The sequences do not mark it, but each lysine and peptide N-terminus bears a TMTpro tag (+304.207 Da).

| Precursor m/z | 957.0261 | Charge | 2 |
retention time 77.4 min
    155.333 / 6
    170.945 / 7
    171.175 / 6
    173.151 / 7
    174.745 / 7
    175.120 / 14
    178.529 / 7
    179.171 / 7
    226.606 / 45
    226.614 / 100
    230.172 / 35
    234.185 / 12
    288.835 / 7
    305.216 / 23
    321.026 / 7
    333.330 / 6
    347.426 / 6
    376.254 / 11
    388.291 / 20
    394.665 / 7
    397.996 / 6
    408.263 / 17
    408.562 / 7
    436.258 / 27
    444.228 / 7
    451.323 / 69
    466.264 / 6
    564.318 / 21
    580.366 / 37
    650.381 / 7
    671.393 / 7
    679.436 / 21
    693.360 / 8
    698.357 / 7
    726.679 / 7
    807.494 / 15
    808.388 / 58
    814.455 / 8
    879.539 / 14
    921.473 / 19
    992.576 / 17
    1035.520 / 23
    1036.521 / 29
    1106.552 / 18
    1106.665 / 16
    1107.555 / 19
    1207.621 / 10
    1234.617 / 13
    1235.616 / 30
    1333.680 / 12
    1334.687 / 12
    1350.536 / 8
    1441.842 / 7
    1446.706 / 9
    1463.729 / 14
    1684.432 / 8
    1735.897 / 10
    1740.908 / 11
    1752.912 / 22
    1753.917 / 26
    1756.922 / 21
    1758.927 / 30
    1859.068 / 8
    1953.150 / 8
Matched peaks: [(305.22, "tag ion"), (408.26, "a1"), (436.26, "b1"), (451.32, "y1"), (564.32, "b2"), (580.37, "y2"), (679.44, "y3"), (693.36, "b3"), (807.49, "y4"), (808.39, "b4"), (921.47, "b5"), (992.58, "y6"), (1035.52, "b6"), (1036.52, "b6 isotope"), (1106.55, "b7"), (1107.56, "b7 isotope"), (1234.62, "b8"), (1333.68, "b9"), (1334.69, "b9 isotope")]
Proposed sequence: MQEDLNAQVEK
Reliability: confident, 99%
Mods: only the fixed ones | Theoretical neutral mass: 1912.0221 Da | Error: +8.1 ppm | Bond coverage: 10 of 10 | Protein: Selenoprotein S (Selenos, Q9BCZ4) | Organism: Mus musculus | Order not fixed by the main ion series: none

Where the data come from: Material from Mus musculus was analysed. The study examines how protein solubility changes in mouse neocortex during aging, profiling the insoluble proteome (insolubilome) as a readout of proteostasis. Neocortex tissue fractions from mice of different ages were labelled with 18-plex TMT, pooled and fractionated, so every run contains all conditions. Sample details: run type: fraction series; material: neocortex; fraction: basic pH fraction 54. The peptides come from proteins digested with trypsin. Precursors were fragmented using HCD; instrument: Orbitrap Exploris 480.